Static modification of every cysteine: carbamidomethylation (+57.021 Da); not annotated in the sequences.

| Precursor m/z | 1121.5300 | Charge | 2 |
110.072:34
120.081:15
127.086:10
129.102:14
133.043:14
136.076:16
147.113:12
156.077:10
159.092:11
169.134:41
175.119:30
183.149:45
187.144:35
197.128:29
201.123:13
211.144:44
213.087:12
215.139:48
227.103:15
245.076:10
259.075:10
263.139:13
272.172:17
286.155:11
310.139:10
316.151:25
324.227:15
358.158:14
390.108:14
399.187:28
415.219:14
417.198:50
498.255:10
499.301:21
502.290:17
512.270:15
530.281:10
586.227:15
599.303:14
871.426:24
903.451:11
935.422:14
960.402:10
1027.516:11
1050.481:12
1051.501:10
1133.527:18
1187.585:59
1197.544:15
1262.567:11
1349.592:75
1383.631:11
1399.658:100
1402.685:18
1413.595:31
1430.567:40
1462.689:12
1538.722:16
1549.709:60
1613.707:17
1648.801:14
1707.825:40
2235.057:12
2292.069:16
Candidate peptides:
#1 TLSDIVSISEFDEQDLQM[Oxidation]R, 90%
Mods: oxidation on M18
Precursor mass error: -0.7 ppm
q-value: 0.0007
Precursor neutral mass: 2241.045 Da
Order not fixed by the main ion series: T1-L2, S3-D4, S7-I8, S9-D12, E13-M18
Annotation: 120.081 F immonium; 175.119 y1+; 187.144 a2+; 197.128 b2-H2O+; 215.139 b2+; 316.151 internal LSD; 399.187 b4-H2O+; 415.219 internal SDIV; 417.198 b4+; 499.301 y4-CH4SO+; 502.290 a5+; 512.270 b5-H2O+; 530.281 b5+; 871.426 y7-CH4SO+; 935.422 y7+; 1133.527 y9-CH4SO+; 1262.567 y10-CH4SO+; 1349.592 y11-CH4SO+; 1413.595 y11+; 1462.689 y12-CH4SO+; 1549.709 y13-CH4SO+; 1613.707 y13+

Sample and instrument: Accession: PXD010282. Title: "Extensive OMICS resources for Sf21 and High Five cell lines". The study's record names Spodoptera frugiperda and Trichoplusia ni. Experimental condition: strain: Sf21; material: cells; extract: tryptic peptides, high pH reversed-phase prefractionated; method: MaxQuant Andromeda peak list, HCD FTMS. The sample was digested using trypsin. Where isotope peaks gave a fragment's charge, it was converted to its singly charged m/z.